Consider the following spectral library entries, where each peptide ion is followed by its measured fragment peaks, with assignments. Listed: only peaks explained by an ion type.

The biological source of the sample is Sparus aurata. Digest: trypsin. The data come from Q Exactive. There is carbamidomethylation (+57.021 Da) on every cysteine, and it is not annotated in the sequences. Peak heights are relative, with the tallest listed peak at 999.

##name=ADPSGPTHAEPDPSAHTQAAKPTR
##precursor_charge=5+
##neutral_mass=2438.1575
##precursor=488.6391
     mass INTENSITY       Ion
  175.119       321        y1
  185.092       500   int. PS
  187.072       377        b2
  187.114       165      y3++
  209.104       162   int. HA
  213.087       590   int. DP
  239.114       122   int. TH
  276.167       136        y2
  338.144       129  int. HAE
  373.220       959        y3
  393.188       131 int. GPTH
  422.230       750    y12+++
  436.751       255      y8++
  501.315       259        y4
  505.281       226      y9++
  540.800       229     y10++
  572.352       260        y5
  584.315       368     y11++
  623.837       212 y12-H2O++
  624.335       232 y12-NH3++
  632.843       999     y12++
  643.389       368        y6
  680.299       351     b14++
  690.350       141     y13++
  738.882       244     y14++
  771.448       369        y7
  872.499       480        y8
//
Match confidence: 0.99